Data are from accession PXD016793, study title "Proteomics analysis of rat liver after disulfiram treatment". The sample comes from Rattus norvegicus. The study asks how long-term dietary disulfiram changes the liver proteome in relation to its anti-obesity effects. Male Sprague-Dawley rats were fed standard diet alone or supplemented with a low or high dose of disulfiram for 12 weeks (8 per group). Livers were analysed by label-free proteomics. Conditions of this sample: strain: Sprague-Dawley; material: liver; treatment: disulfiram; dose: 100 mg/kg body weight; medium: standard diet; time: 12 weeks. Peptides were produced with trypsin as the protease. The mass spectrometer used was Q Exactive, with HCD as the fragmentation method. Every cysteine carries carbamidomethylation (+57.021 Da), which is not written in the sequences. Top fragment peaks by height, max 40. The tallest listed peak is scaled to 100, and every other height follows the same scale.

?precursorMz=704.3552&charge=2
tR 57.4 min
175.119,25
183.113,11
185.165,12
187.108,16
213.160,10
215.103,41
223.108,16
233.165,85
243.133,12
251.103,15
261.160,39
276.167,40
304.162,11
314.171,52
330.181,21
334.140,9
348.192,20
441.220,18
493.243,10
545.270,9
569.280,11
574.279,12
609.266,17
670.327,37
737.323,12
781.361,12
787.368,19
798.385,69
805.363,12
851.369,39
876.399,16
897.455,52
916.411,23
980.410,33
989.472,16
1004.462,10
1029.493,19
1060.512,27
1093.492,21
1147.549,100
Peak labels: 175.119 -> y1 +R, 304.162 -> y2 +E, 441.220 -> y3 +H, 569.280 -> y4 +Q, 670.327 -> y5 +T, 798.385 -> y6 +Q, 897.455 -> y7 +V, 1060.512 -> y8 +Y, 1147.549 -> y9 +S, 574.279 -> y9 2+, 261.160 -> b2 +FL, 348.192 -> b3 +S, 781.361 -> y6-NH3, 330.181 -> b3-H2O, 493.243 -> b4-H2O, 233.165 -> a2, 223.108 -> int SY-CO, 251.103 -> int SY
Proposed sequence: FLSYVQTQHER, 0.99
Elemental formula: C63H94N18O19; Monoisotopic mass: 1406.6943 Da; Mass error: +1.1 ppm; Precursor neutral mass: 1406.696 Da; Order not fixed by the main ion series: F1-L2
Likely also present: VDVLENQAM[+15.9949]DTR/2 at m/z 703.83, with 215.103 -> b2, 276.167 -> y2, 314.171 -> b3, 609.266 -> y5, 737.323 -> y6, 851.369 -> y7, 980.410 -> y8, 1093.492 -> y9